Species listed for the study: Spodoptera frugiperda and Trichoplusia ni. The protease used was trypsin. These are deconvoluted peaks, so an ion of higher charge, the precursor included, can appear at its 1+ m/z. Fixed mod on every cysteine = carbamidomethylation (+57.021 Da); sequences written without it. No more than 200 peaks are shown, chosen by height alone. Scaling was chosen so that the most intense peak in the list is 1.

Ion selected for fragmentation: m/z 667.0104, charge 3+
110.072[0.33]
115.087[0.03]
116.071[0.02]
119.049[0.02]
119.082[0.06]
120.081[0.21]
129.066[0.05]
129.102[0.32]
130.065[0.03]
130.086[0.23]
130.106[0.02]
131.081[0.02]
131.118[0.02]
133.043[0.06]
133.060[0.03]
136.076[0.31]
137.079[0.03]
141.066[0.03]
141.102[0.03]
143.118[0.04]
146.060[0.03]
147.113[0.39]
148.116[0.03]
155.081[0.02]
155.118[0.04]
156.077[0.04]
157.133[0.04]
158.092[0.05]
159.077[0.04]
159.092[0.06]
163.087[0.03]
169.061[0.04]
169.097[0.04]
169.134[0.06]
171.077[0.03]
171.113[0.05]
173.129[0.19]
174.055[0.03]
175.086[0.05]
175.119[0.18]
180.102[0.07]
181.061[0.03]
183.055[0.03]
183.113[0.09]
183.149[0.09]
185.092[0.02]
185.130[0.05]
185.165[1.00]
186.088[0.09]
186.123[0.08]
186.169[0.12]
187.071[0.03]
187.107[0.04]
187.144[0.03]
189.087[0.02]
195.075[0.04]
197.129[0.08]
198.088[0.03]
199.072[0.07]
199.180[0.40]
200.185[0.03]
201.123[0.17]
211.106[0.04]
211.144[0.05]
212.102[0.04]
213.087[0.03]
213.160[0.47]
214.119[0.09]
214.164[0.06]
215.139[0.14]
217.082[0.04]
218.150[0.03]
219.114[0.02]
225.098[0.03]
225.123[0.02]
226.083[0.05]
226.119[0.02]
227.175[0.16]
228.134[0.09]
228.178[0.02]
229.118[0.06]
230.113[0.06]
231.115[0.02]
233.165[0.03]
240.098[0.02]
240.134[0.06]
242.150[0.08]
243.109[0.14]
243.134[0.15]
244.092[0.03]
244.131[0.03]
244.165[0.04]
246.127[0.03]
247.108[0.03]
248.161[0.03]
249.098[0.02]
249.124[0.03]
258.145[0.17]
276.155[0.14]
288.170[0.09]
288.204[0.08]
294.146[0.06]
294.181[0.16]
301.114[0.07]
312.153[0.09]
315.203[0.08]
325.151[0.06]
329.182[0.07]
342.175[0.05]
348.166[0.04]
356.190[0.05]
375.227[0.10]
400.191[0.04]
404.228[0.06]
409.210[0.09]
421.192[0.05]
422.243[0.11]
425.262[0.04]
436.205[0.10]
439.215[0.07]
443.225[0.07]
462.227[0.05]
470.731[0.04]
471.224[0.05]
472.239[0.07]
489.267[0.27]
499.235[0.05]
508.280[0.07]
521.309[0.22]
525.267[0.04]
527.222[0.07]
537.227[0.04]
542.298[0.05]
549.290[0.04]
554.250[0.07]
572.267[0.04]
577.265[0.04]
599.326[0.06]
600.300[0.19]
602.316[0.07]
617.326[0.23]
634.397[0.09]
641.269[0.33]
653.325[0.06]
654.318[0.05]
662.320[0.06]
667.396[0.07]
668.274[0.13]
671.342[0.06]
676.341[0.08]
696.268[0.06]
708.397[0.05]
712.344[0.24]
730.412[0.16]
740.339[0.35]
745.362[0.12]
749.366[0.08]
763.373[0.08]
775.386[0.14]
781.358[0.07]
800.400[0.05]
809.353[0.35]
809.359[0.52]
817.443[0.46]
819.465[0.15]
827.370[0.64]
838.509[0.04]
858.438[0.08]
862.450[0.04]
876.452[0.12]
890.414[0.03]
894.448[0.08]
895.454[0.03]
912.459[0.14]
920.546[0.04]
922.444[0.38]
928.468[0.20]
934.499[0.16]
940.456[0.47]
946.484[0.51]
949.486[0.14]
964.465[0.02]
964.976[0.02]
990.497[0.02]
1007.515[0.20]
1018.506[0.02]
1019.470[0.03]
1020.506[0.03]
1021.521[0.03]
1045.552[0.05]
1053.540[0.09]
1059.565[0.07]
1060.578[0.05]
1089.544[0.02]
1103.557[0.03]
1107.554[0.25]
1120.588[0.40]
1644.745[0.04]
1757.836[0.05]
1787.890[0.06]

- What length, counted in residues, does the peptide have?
  Peptide length = 17 residues.

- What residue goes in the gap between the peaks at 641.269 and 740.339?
  A residue mass of 99.068, that of valine (V), matches the observed gap of 99.070.

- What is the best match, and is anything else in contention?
  IM[Oxidation]EHNVSLIESLQNVEK
Reliability: confident, 98%

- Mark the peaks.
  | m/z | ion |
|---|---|
| 147.113 | y1+ +K |
| 276.155 | y2+ +E |
| 375.227 | y3+ +V |
| 489.267 | y4+ +N |
| 617.326 | y5+ +Q |
| 730.412 | y6+ +L |
| 817.443 | y7+ +S |
| 946.484 | y8+ +E |
| 1059.565 | y9+ +I |
| 641.269 | b5+ |
| 740.339 | b6+ +V |
| 827.370 | b7+ +S |
| 940.456 | b8+ +L |
| 470.731 | b8++ |
| 1053.540 | b9+ +I |
| 129.102 | y1-H2O+ |
| 130.086 | y1-NH3+ |
| 258.145 | y2-H2O+ |
| 472.239 | y4-NH3+ |
| 600.300 | y5-NH3+ |
| 928.468 | y8-H2O+ |
| 197.129 | b2-CH4SO+ |
| 676.341 | b6-CH4SO+ |
| 763.373 | b7-CH4SO+ |
| 809.359 | b7-H2O+ |
| 876.452 | b8-CH4SO+ |
| 922.444 | b8-H2O+ |
| 712.344 | a6+ |
| 912.459 | a8+ |
| 329.182 | int. SLQ |
| 342.175 | int. QNV |
| 356.190 | int. LQN |
| 443.225 | int. SLQN |
| 110.072 | imm(H) |
| 130.106 | y1-H2O+ isotope |
| 148.116 | y1+ isotope |

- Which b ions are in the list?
  b5, b6, b7, b8 and b9.

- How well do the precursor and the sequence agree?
  From the calculated m/z, 667.0103, an error of +0.1 ppm follows.